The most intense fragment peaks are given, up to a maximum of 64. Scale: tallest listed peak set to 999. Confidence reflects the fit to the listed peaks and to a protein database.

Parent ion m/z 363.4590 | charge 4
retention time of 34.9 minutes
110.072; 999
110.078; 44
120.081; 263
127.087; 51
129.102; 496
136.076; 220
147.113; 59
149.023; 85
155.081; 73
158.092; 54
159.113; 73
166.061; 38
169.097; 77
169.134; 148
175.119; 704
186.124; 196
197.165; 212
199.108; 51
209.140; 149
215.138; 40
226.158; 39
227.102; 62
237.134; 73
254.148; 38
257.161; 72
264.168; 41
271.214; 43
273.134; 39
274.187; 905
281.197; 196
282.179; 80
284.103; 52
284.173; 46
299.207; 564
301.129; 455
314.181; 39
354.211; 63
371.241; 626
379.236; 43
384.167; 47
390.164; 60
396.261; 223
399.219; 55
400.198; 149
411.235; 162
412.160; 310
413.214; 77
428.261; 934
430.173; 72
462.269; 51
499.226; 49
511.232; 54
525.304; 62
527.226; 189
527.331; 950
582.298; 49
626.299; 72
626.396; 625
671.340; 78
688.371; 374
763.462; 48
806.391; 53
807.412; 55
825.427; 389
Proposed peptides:
1. KGLPEYHVVGPVR (very high)
Molecular formula: C67H107N19O17 | Precursor error: -1.6 ppm | Share of listed intensity explained: 84% | Bonds covered: 11 of 12 | Source protein: A disintegrin and metalloproteinase with thrombospondin motifs 12 (ADAMTS12, P58397) | Precursor neutral mass: 1449.807 Da | Order taken from the database: K1-G2
Peak identities: 175.119 y1, 274.187 y2, 371.241 y3, 428.261 y4, 527.331 y5, 264.168 y5^2, 626.396 y6, 763.462 y7, 186.124 b2, 299.207 b3, 396.261 b4, 525.304 b5, 688.371 b6, 825.427 b7, 413.214 b7^2, 158.092 y1-NH3, 257.161 y2-NH3, 354.211 y3-NH3, 411.235 y4-NH3, 169.097 b2-NH3, 281.197 b3-H2O, 282.179 b3-NH3, 379.236 b4-NH3, 254.148 b5-H2O^2, 671.340 b6-NH3, 807.412 b7-H2O, 271.214 a3, 127.087 GP-CO internal, 155.081 GP internal, 199.108 PE-CO internal, 209.140 HV-CO internal, 227.102 PE internal, 237.134 HV internal, 273.134 YH-CO internal, 301.129 YH internal, 390.164 PEY internal, 400.198 YHV internal, 412.160 EYH-H2O internal, 430.173 EYH internal, 527.226 PEYH internal, 626.299 PEYHV internal, 110.072 H immonium, 136.076 Y immonium

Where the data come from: Origin (species): Homo sapiens. Spectra were acquired by HCD fragmentation.